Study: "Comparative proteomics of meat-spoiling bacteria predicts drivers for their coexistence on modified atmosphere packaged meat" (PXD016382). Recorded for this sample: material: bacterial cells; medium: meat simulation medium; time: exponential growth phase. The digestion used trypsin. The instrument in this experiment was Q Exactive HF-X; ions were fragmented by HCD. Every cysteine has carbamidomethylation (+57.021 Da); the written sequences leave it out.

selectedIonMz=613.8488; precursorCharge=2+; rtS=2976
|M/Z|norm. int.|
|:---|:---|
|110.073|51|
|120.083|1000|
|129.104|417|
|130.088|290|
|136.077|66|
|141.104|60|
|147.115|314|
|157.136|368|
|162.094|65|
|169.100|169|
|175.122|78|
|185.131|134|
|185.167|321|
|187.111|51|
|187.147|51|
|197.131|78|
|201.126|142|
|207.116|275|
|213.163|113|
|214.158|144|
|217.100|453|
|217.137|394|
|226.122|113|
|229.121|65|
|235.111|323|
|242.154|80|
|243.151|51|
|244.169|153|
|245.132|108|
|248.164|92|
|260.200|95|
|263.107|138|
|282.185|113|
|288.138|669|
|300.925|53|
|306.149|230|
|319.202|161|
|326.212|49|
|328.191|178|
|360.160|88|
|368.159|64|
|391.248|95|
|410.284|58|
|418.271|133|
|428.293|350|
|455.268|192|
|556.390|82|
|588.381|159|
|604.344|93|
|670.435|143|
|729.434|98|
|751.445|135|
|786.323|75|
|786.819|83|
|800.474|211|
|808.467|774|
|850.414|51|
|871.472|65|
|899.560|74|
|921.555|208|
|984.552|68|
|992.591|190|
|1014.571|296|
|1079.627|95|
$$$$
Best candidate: FSAIGYGIVATK
Posterior probability: 90%
Chemical formula: C58H91N13O16 | Mass error: +10.1 ppm | Intensity explained: 57% | Cleavages seen: 10 of 11 | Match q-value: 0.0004 | Precursor neutral mass: 1225.683 Da | Order not shown by the fragments: G7-I8
What each peak is: 120.083 [immonium F], 129.104 [y1-H2O], 130.088 [y1-NH3], 136.077 [immonium Y], 147.115 [y1], 157.136 [int AI-CO], 185.131 [int AI], 207.116 [a2], 217.100 [b2-H2O], 235.111 [b2], 242.154 [int AIG], 248.164 [y2], 288.138 [b3-H2O], 306.149 [b3], 319.202 [y3], 418.271 [y4], 588.381 [y6], 751.445 [y7], 808.467 [y8], 921.555 [y9], 992.591 [y10], 1079.627 [y11]
Looks chimeric with: LVDVAQDVIVR, 2+, precursor 613.87. Ions: 175.122 [y1], 213.163 [b2], 328.191 [b3], 729.434 [y6], 800.474 [y7], 1014.571 [y9]